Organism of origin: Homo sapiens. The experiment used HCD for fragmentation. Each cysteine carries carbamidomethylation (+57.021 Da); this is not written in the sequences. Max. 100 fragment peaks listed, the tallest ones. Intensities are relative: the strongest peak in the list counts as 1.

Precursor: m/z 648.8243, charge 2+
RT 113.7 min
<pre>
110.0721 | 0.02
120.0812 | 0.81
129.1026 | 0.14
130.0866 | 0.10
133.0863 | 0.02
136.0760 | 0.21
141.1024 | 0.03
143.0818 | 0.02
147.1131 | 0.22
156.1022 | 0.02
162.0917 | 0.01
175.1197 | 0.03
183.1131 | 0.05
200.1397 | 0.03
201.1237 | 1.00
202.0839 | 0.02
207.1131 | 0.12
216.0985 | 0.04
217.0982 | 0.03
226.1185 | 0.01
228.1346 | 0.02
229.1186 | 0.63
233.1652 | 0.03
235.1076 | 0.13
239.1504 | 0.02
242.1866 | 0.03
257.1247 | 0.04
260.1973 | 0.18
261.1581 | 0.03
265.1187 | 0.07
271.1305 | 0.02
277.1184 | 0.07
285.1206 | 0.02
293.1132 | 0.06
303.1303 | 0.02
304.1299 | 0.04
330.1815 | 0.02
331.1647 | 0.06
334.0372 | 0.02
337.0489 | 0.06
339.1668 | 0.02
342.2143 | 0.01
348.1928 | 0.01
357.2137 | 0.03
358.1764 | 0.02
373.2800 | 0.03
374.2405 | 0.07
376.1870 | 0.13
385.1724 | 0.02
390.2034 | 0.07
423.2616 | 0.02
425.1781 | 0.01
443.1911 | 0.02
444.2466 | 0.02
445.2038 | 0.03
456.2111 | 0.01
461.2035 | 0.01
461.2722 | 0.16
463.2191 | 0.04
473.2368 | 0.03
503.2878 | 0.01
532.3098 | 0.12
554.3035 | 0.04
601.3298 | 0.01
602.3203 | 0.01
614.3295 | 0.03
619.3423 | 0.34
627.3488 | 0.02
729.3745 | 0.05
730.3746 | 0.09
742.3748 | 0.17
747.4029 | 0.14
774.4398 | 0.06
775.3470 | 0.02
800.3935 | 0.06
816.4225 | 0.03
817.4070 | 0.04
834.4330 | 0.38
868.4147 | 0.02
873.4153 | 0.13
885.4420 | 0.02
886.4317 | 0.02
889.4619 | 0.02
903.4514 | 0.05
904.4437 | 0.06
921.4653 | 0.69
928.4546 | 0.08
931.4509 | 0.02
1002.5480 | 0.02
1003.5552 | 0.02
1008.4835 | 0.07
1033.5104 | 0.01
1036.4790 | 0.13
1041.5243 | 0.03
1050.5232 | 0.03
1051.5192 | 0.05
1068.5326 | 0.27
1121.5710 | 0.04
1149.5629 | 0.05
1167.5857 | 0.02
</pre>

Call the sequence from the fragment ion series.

The precursor at m/z 648.8243, charge 2+, has a neutral mass of 1295.634 Da.

y fragments, read from the C-terminus, starting with one water and one proton (19.018):
y1 147.1131: +128.0953 = K
y2 260.1973: +113.0842 = L/I
y3 374.2405: +114.0432 = N
y4 461.2722: +87.0317 = S
y5 532.3098: +71.0376 = A
y6 619.3423: +87.0325 = S
y7 747.4029: +128.0606 = Q
y8 834.4330: +87.0301 = S
y9 921.4653: +87.0323 = S
y10 1068.5326: +147.0673 = F
Intact peptide (MH+) less the final y ion: 228.11 = perhaps D + L/I, or E + V, or M + P (order unknown)

b series (read from the N-terminus; start 1.007, a proton):
b2 229.1186: +228.1113 = perhaps D + L/I, or E + V, or M + P (order unknown)
b3 376.1870: +147.0684 = F
b4 463.2191: +87.0321 = S

Together the steps give <228.1113>FSSQSASNLK, with each open stretch written as its mass. I and L are not distinguished.

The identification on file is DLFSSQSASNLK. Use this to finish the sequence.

DL accounts for the 228.1113 gap (calc. 228.111).
The whole peptide comes to 1295.636 Da, against 1295.634 measured.

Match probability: 99%
Annotation: 147.1131 y1+; 260.1973 y2+; 374.2405 y3+; 461.2722 y4+; 532.3098 y5+; 619.3423 y6+; 747.4029 y7+; 834.4330 y8+; 921.4653 y9+; 1068.5326 y10+; 229.1186 b2+; 376.1870 b3+; 463.2191 b4+; 129.1026 y1-H2O+; 130.0866 y1-NH3+; 242.1866 y2-H2O+; 357.2137 y3-NH3+; 444.2466 y4-NH3+; 601.3298 y6-H2O+; 602.3203 y6-NH3+; 730.3746 y7-NH3+; 816.4225 y8-H2O+; 817.4070 y8-NH3+; 903.4514 y9-H2O+; 904.4437 y9-NH3+; 1050.5232 y10-H2O+; 358.1764 b3-H2O+; 445.2038 b4-H2O+; 201.1237 a2+; 348.1928 a3+; 200.1397 internal NL-CO; 202.0839 internal SN; 207.1131 internal FS-CO; 216.0985 internal SQ; 217.0982 internal FS-H2O; 228.1346 internal NL; 233.1652 internal LF-CO; 235.1076 internal FS; 261.1581 internal LF; 285.1206 internal SSQ-H2O; 303.1303 internal SSQ; 120.0812 imm(F)